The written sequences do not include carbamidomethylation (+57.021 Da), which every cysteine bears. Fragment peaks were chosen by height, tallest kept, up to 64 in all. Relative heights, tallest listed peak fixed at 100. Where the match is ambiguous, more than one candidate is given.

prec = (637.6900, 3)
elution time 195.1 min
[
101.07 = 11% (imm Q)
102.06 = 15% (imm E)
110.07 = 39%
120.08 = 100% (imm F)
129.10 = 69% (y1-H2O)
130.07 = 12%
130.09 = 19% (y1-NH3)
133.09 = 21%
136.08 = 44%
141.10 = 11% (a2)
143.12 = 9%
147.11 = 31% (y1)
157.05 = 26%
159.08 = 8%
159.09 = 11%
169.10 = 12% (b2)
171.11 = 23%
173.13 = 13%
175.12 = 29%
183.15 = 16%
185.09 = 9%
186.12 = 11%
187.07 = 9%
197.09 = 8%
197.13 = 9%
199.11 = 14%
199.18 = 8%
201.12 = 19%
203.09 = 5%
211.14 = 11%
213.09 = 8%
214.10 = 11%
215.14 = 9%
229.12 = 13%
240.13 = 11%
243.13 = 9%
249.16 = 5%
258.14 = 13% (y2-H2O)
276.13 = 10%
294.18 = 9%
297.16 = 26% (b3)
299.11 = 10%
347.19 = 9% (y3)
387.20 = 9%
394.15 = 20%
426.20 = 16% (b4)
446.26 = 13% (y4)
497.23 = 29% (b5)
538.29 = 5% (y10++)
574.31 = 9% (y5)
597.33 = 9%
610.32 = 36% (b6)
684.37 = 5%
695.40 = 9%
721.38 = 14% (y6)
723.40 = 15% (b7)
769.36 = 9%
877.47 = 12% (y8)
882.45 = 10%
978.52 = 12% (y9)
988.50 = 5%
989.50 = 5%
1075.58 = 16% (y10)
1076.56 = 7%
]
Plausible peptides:
1. PAQEALLLPTGVFQVAEK - very strong, 99%
Theoretical neutral mass: 1910.0513 Da
Error: -1.6 ppm
Matched intensity: 48%
Backbone bonds with an ion: 14 of 17
Protein: PHD finger protein 11 (PHF11, Q9UIL8)
Protein's organism: Homo sapiens
Order not fixed by the main ion series: P1-A2, G11-V12, A16-E17

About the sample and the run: The sample was prepared from Homo sapiens. Experimental condition: material: peripheral blood mononuclear cells; treatment: inflammatory stimulation; extract: nuclear proteins; method: Q Exactive LC-MS/MS. Digest: trypsin. Fragmentation method: HCD.